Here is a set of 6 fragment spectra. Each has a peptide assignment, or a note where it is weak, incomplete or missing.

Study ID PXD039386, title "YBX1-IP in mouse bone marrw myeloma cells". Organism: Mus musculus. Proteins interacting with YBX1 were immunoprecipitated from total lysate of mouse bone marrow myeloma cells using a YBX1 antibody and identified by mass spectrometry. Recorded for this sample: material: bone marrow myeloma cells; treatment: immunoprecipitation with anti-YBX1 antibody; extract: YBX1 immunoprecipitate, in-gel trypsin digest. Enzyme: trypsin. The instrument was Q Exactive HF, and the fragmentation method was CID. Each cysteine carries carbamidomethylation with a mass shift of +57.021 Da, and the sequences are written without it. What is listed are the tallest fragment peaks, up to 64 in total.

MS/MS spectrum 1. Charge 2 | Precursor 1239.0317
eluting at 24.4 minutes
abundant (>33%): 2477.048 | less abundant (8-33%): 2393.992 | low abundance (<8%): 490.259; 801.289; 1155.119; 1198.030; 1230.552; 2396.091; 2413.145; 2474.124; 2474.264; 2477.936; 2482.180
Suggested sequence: TGPGEDEDGEDTAPESALDTSLDR
Est. probability: 60%
Other possibilities: none in contention
Peaks accounted for:
y(4) 490.259
b(8) 801.289
prec 2477.048

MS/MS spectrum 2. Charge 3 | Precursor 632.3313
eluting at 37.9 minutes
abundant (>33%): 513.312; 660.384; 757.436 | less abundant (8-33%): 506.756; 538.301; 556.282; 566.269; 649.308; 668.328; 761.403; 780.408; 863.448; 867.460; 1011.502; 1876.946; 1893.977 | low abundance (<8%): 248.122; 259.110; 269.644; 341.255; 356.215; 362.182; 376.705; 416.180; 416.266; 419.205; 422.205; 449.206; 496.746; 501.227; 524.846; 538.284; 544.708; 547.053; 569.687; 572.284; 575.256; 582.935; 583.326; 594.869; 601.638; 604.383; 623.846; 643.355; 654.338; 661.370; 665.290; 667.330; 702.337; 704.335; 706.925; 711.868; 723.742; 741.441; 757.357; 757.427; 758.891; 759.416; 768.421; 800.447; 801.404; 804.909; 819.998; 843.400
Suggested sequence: (pyro)-QLHGFTITEQPFPLQR
Est. probability: 99%
Other possibilities: none in contention
PTMs: cyclisation to pyroglutamate on the N-terminus; Calculated monoisotopic mass: 1893.9737 Da; Precursor mass error: -0.9 ppm; From protein: Centrosomal protein of 55 kDa (Cep55, Q8BT07)
Peaks accounted for:
b(3) 362.182
y(3) 416.266
b(4) 419.205
b(9)-18^2+ 496.746
y(4) 513.312
b(5) 566.269
PFPLQ internal 583.326
y(5)-17 643.355
b(6)-18 649.308
y(5) 660.384
b(6) 667.330
y(6) 757.436
y(13)-17^2+ 758.891
b(7) 780.408
b(8)-18 863.448

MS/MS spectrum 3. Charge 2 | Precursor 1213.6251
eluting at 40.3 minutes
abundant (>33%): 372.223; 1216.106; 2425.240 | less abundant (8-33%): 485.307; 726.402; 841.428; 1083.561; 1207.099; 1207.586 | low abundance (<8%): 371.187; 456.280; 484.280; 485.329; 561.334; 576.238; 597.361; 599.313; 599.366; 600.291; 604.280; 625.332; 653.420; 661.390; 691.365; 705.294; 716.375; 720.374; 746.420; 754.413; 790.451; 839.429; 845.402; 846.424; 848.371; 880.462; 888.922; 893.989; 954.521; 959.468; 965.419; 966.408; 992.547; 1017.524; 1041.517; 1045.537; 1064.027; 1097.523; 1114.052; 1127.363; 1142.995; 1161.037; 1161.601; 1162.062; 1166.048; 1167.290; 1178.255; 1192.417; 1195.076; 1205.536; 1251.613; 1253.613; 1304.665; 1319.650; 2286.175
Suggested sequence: IQEIIEDLEAQVTVECAIPQK
Est. probability: 99%
Other possibilities: none in contention
PTMs: only the fixed ones; Calculated monoisotopic mass: 2425.2410 Da; Precursor mass error: -2.2 ppm; From protein: Vigilin (Hdlbp, Q8VDJ3)
Peaks accounted for:
b(3) 371.187
y(3) 372.223
a(4) 456.280
b(4) 484.280
y(4) 485.307
b(5) 597.361
y(6) 716.375
b(6) 726.402
b(7) 841.428
y(7) 845.402
b(8) 954.521
y(9) 1045.537
b(9) 1083.561

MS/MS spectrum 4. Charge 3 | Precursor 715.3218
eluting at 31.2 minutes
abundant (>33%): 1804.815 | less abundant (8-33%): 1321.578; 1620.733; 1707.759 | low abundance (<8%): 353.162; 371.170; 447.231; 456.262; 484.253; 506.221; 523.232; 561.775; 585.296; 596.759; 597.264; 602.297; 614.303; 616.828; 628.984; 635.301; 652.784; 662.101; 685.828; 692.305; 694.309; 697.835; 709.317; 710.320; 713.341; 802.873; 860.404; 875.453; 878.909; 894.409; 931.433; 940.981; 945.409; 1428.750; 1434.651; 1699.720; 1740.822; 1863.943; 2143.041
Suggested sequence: (pyro)-QEVPSWLENM(ox)AFEHHYK
Est. probability: 99%
Other possibilities: none in contention
PTMs: cyclisation to pyroglutamate on the N-terminus and oxidation on M10; Calculated monoisotopic mass: 2142.9469 Da; Precursor mass error: -1.6 ppm
Peaks accounted for:
PSW-18 internal 353.162
PSW internal 371.170
y(3) 447.231
PSWL internal 484.253
b(5)-18 506.221
y(9)^2+ 596.759
y(9)^2+ 13C 597.264
y(15)^3+ 635.301
y(10)-17^2+ 652.784
b(6)-18 692.305
prec-18^3+ 709.317
b(6) 710.320
y(5) 713.341
y(6) 860.404
y(14)-17^2+ 894.409
y(7) 931.433
y(10) 1321.578
y(11) 1434.651
y(12) 1620.733
y(13) 1707.759
y(14)-64 1740.822
y(14) 1804.815

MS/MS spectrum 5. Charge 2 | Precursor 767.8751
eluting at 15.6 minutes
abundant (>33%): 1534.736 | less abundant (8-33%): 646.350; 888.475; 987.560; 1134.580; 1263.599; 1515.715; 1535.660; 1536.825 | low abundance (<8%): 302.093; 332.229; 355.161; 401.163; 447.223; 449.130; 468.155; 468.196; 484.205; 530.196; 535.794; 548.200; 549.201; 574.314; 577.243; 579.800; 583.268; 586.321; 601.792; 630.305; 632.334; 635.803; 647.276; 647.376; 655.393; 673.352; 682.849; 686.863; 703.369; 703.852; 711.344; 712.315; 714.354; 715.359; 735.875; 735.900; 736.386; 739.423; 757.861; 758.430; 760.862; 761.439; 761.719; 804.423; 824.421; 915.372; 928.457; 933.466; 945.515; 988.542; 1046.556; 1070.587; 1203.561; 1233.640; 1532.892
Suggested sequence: GDEVM(ox)VELAENGKK
Est. probability: 90%
Other possibilities: none in contention
PTMs: oxidation on M5; Calculated monoisotopic mass: 1533.7345 Da; Precursor mass error: +0.8 ppm; From protein: Myosin-10 (Myh10, Q61879)
Peaks accounted for:
b(3) 302.093
y(3) 332.229
b(4) 401.163
b(5)-64 484.205
b(5)-18 530.196
b(5) 548.200
b(6)-64 583.268
y(6) 646.350
b(6) 647.276
b(7)-64 712.315
prec-64^2+ 735.875
y(8) 888.475
y(9) 987.560
y(10)-64 1070.587
y(10) 1134.580
y(11) 1233.640
prec 1534.736

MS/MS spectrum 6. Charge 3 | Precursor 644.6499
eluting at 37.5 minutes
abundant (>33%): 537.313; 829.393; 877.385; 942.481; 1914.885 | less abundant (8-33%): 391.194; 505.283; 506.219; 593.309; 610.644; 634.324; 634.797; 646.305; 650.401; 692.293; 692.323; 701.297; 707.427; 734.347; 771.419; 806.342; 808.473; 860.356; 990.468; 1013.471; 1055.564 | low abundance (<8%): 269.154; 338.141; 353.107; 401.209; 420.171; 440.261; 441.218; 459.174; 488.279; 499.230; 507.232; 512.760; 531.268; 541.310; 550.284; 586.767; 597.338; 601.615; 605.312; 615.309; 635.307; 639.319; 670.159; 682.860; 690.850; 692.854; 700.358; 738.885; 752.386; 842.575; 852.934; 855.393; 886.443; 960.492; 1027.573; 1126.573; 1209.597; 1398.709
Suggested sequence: IKDDLEDLIANWDESR
Est. probability: 90%
Other possibilities: none in contention
PTMs: none; Calculated monoisotopic mass: 1930.9272 Da; Precursor mass error: +0.3 ppm; From protein: Protein ECT2 (Ect2, Q07139)
Peaks accounted for:
y(5)-17^2+ 338.141
y(3) 391.194
y(4) 506.219
y(5) 692.293
y(6) 806.342
b(7) 829.393
y(7)-17 860.356
y(7) 877.385
b(8) 942.481
y(8) 990.468
a(9) 1027.573
b(9) 1055.564